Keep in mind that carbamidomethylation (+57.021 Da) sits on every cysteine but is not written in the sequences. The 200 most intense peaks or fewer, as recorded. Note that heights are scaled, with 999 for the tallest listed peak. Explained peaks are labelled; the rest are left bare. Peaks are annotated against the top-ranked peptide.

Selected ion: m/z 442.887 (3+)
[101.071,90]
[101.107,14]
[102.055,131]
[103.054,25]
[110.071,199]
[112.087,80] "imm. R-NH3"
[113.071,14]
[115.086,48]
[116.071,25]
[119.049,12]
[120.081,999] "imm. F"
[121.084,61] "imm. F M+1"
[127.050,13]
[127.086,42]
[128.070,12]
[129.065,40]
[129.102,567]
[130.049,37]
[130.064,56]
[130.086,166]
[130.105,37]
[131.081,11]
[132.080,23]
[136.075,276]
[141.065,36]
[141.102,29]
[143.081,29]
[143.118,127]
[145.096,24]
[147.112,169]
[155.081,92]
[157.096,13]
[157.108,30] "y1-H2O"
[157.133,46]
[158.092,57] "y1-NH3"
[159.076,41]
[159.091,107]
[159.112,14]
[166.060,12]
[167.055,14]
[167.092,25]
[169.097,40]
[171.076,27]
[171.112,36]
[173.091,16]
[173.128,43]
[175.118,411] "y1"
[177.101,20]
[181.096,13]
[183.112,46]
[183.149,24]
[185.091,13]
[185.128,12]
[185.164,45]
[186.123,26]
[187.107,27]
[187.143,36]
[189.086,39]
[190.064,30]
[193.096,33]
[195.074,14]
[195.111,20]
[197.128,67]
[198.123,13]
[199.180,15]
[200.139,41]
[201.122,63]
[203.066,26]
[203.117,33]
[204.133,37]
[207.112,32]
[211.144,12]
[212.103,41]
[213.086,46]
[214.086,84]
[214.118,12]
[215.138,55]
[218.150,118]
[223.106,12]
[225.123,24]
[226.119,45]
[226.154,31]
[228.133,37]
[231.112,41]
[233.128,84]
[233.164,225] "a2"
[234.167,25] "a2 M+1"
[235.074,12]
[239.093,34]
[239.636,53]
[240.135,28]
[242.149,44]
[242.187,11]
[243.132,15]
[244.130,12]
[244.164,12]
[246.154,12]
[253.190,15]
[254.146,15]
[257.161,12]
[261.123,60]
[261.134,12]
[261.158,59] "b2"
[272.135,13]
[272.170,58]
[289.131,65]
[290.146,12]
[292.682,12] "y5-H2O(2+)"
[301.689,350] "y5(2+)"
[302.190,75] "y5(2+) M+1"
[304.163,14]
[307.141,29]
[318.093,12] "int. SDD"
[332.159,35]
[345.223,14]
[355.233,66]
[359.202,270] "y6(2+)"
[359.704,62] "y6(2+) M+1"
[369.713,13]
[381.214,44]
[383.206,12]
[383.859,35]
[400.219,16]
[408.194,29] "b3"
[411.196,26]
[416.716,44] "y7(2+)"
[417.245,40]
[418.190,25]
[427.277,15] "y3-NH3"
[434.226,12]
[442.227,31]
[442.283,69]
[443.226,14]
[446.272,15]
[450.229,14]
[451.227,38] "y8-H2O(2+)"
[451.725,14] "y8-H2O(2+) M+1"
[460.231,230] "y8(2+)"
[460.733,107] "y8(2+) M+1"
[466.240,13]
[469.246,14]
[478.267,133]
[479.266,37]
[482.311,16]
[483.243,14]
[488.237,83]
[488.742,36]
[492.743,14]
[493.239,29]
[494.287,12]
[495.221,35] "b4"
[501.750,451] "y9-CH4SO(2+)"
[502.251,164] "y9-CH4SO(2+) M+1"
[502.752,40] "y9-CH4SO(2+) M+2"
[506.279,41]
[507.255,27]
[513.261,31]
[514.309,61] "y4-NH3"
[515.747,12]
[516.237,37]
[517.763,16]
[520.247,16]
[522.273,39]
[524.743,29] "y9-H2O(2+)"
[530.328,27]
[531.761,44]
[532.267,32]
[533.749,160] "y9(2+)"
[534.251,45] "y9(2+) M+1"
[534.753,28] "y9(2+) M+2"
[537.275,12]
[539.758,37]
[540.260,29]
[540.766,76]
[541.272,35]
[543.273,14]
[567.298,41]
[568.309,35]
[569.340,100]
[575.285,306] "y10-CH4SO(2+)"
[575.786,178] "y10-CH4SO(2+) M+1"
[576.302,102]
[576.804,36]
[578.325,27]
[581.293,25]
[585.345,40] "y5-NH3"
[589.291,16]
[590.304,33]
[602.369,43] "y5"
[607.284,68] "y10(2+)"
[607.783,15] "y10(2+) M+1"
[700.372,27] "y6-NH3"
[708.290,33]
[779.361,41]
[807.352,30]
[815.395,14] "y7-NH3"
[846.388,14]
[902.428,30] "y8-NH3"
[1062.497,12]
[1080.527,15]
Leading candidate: LFM[Oxidation]SDDASLRR (prob. 0.99)
Chemical formula: C55H91N17O19S; Matched intensity: 43%; Backbone bonds with an ion: 7 of 10; Source protein: Gamma-coat protein (PTTT1_LOCUS44945, A0A8J9T4H5); Protein's organism: Phaeodactylum tricornutum; Order not shown by the fragments: A7-R10

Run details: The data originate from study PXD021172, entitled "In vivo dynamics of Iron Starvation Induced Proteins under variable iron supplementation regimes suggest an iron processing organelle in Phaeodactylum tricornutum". Origin (species): Phaeodactylum tricornutum. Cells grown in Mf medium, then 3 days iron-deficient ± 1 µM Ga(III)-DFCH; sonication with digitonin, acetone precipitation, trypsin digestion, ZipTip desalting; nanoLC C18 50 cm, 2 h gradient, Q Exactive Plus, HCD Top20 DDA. Conditions of this sample: material: cells. Cleaved with trypsin. The peptides were measured on Q Exactive Plus.